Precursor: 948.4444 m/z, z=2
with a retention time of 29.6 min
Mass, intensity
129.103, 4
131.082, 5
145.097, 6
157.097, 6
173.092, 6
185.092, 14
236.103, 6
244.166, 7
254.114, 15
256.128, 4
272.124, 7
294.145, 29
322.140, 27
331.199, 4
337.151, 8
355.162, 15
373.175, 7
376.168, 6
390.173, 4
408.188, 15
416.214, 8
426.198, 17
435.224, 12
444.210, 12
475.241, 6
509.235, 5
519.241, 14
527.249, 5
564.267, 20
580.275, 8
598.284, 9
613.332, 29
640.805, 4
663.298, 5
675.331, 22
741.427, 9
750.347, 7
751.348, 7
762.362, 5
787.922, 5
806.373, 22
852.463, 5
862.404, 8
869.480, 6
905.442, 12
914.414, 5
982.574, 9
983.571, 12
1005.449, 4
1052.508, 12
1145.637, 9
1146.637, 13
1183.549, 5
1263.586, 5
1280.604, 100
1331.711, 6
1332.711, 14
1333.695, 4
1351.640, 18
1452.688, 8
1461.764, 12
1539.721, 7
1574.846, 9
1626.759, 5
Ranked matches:
1) TAPSSTAPMFVMGVNEEK - 0.99
Mods: none | Elemental formula: C81H130N20O28S2 | Monoisotopic mass: 1894.8805 Da | Explained intensity: 53% | Bond coverage: 12 of 17 | Neutral mass: 1894.874 Da | Stretches of unproven order: T1-A2, G13-V14, N15-K18
Peak labels: y4 (519.241) | y6 (675.331) | y7 (806.373) | y8 (905.442) | y9 (1052.508) | y10 (1183.549) | y11 (1280.604) | y11^2+ (640.805) | y12 (1351.640) | y13 (1452.688) | y14 (1539.721) | y15 (1626.759) | y16^2+ (862.404) | b2 (173.092) | b5 (444.210) | y1-H2O (129.103) | y11-NH3 (1263.586) | b5-H2O (426.198) | b6-H2O (527.249) | b7-H2O (598.284) | a2 (145.097) | a5 (416.214) | GV internal (157.097) | PS internal (185.092) | PSS-H2O internal (254.114) | APS internal (256.128) | PSS internal (272.124) | PSST internal (373.175) | PMF internal (376.168) | PMFV internal (475.241) | PMFVMG internal (663.298)

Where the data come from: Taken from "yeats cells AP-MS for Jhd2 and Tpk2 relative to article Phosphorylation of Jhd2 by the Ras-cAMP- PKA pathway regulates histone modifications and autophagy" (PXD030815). The analysed material came from Saccharomyces cerevisiae. Sample conditions: material: affinity-purified protein complexes from cell lysate; medium: YPD rich medium; time: grown to OD600 1.0; extract: anti-FLAG or IgG bead affinity purification, on-bead trypsin digest. Enzymatic digestion was performed using trypsin. For these measurements the instrument was Q Exactive HF and fragmentation was done by HCD.